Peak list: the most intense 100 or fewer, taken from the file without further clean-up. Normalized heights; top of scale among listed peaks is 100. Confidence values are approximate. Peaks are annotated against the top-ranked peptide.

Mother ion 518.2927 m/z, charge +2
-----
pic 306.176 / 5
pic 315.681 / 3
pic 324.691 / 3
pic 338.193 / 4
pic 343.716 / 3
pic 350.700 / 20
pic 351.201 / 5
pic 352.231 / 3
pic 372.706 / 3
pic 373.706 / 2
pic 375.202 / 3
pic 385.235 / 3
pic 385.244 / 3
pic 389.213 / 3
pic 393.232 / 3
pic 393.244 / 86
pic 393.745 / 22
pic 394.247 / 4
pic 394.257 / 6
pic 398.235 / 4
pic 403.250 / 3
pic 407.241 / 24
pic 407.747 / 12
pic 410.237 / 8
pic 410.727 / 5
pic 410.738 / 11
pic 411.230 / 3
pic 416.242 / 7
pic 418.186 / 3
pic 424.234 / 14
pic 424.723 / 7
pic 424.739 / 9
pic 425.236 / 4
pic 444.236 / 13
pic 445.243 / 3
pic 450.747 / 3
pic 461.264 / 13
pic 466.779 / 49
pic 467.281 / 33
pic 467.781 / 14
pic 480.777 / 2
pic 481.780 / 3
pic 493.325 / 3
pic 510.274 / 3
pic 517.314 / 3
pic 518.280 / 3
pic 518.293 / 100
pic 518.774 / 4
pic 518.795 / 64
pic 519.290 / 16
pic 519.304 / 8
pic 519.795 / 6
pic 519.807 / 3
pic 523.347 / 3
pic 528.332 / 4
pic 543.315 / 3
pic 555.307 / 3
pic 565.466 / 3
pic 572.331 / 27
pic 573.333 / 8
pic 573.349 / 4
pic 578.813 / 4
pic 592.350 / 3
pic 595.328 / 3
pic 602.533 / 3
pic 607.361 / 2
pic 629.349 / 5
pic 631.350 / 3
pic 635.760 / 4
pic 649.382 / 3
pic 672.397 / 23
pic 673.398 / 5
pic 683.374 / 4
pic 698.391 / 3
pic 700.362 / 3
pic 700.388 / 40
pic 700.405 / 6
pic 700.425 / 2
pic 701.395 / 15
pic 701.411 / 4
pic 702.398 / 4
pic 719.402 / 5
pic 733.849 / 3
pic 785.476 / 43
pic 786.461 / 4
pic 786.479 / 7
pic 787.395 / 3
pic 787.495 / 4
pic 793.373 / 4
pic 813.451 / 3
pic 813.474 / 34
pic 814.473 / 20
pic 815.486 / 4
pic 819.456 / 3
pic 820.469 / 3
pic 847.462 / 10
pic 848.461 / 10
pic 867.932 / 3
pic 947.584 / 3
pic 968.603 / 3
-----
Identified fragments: 592.350 = y6; 444.236 = b3; 572.331 = b4; 629.349 = b5; 700.388 = b6; 350.700 = b6++; 813.474 = b7; 407.241 = b7++; 480.777 = b8++; 555.307 = b4-NH3; 306.176 = b5-H2O++; 683.374 = b6-NH3; 398.235 = b7-H2O++; 416.242 = a3; 672.397 = a6; 785.476 = a7; 518.293 = precursor++; 351.201 = b6++ 13C; 445.243 = b3 13C; 518.795 = precursor++ 13C; 573.333 = b4 13C; 673.398 = a6 13C; 701.395 = b6 13C; 702.398 = b6 13C2; 786.479 = a7 13C; 814.473 = b7 13C
Match: RTWKGAIFG (very strong, 99%)
Monoisotopic mass: 1034.5661 Da; Bonds covered: 6 of 8; Taxon: Mus musculus

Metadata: In terms of species, the sample is from Mus musculus. Sample conditions: material: liver; extract: endogenous peptide extract. Sample preparation did not include digestion with a protease. These spectra were measured on timsTOF HT.